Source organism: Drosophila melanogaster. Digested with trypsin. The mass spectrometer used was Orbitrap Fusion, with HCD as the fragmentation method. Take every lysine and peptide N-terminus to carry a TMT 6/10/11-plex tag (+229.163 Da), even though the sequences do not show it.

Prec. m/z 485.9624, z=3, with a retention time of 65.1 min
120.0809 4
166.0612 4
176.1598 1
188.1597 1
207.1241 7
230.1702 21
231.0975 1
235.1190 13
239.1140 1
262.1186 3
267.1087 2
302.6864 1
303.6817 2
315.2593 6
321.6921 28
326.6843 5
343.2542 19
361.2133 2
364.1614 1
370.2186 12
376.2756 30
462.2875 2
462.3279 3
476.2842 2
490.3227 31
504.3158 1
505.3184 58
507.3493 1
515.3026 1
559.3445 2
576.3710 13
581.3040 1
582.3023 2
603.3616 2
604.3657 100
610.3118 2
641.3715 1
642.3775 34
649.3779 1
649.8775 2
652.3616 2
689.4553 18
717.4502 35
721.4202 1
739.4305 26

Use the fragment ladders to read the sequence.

The precursor, m/z 485.9624 with charge state 3+, has neutral mass 1454.865 Da.

In the y series, reading runs from the C-terminus and begins at water plus a proton (19.018):
y1 376.2756: +357.2578 = K(+229.16)
y2 505.3184: +129.0428 = E
y3 642.3775: +137.0591 = H
y4 739.4305: +97.0530 = P
Gap from the last y ion to MH+: 716.44 = residues not identified by this step

Starting from a proton (1.007), the b series reads from the N-terminus:
b1 343.2542: +342.2469 = L/I with the terminal +229.16
b2 490.3227: +147.0685 = F
b3 604.3657: +114.0430 = N
b4 717.4502: +113.0845 = L/I

With a calculated mass of 1454.865 Da, LFNLPHEK is the matched peptide. The masses do not tell L from I, so that choice is not read from the ladders.

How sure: very high, 99%
Assigned peaks:
Imm-F: 120.0809
internal PH-CO: 207.1241
whole tag: 230.1702
internal PH: 235.1190
internal HE-CO: 239.1140
internal FN: 262.1186
internal HE: 267.1087
a1: 315.2593
y3^2+: 321.6921
b1: 343.2542
y4-H2O^2+: 361.2133
internal PHE: 364.1614
y4^2+: 370.2186
y1: 376.2756
a2: 462.3279
b6^2+: 476.2842
b2: 490.3227
y2: 505.3184
a3: 576.3710
b3: 604.3657
y3: 642.3775
a4: 689.4553
b4: 717.4502
y4-H2O: 721.4202
y4: 739.4305